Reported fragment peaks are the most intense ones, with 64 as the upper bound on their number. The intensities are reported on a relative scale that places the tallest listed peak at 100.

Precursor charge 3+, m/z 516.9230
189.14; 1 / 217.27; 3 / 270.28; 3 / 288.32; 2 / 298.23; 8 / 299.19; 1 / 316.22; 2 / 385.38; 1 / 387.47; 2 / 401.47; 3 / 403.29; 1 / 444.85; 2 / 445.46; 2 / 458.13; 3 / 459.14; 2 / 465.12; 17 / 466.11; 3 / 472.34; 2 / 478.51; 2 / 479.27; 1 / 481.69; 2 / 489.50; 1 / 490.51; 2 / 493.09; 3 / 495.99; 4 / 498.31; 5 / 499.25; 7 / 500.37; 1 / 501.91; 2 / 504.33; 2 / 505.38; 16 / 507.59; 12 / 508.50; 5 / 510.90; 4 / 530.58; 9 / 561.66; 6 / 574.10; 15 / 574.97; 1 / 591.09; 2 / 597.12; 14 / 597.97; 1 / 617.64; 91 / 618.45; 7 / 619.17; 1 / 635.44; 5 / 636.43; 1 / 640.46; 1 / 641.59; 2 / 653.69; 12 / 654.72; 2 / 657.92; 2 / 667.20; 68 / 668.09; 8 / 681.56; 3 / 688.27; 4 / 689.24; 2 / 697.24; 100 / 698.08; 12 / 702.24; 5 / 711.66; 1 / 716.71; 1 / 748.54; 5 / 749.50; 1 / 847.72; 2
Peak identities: 217.27 b2; 298.23 b3-H2O; 501.91 y9^2+; 530.58 y10^2+; 574.10 y11^2+; 617.64 y12^2+; 667.20 y13^2+
Best match: DTVSSGAGEEEALKR, probability 98%
Modifications: none | Precursor error: +2.9 ppm | Bond coverage: 5 of 14 | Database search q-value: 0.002 | Precursor neutral mass: 1547.747 Da

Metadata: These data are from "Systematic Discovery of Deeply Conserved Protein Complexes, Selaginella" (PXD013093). Material from Selaginella moellendorffii was analysed. Conditions of this sample: run type: fraction series; material: green tissue; extract: native protein extract, size exclusion chromatography; fraction: SEC fraction 23. The protease used was trypsin. Mass spectrometer used: Orbitrap Fusion Lumos. Low-resolution MS/MS; allow 0.5 m/z on fragment masses.